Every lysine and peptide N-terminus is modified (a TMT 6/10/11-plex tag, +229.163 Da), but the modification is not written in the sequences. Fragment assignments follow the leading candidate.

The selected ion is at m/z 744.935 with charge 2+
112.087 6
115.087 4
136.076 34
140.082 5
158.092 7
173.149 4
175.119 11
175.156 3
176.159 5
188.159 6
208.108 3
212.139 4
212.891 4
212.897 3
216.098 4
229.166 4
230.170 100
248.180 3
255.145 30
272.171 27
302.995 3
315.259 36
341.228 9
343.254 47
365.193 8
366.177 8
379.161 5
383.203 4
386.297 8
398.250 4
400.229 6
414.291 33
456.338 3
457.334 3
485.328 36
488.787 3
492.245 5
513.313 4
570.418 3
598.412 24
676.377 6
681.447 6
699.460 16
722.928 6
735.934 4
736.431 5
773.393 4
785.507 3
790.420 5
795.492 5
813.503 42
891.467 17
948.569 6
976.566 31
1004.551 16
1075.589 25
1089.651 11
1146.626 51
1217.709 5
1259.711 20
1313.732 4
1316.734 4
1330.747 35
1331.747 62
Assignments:
175.119: y1+ +R
272.171: y2+ +P
400.229: y3+ +Q
513.313: y4+ +L
676.377: y5+ +Y
790.420: y6+ +N
891.467: y7+ +T
1004.551: y8+ +L
1075.589: y9+ +A
1146.626: y10+ +A
343.254: b1+ +L
414.291: b2+ +A
485.328: b3+ +A
598.412: b4+ +L
699.460: b5+ +T
813.503: b6+ +N
976.566: b7+ +Y
1089.651: b8+ +L
1217.709: b9+ +Q
158.092: y1-NH3+
255.145: y2-NH3+
383.203: y3-NH3+
773.393: y6-NH3+
681.447: b5-H2O+
795.492: b6-H2O+
315.259: a1+
386.297: a2+
457.334: a3+
570.418: a4+
785.507: a6+
948.569: a7+
735.934: p-H2O++
736.431: p-NH3++
216.098: internal-TN
379.161: internal-TNY
492.245: internal-LTNY
112.087: immonium R-NH3
136.076: immonium Y
230.170: cleaved tag
Suggested sequence: LAALTNYLQPR
Probability correct: 99%
Modified residues: only the fixed ones | Calculated monoisotopic mass: 1487.8663 Da | Bond coverage: 10 of 10 | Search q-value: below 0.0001 | Precursor neutral mass: 1487.855 Da | Stretches of unproven order: none

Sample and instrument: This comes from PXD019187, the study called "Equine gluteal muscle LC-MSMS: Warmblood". The analysed material came from Equus caballus. Sample details: strain: Warmblood; material: gluteus medius muscle; mixed groups: myofibrillar myopathy and control horses in one TMT10 set; extract: RIPA buffer protein extract, tryptic peptides. enzyme=trypsin. Which instrument? Q Exactive HF.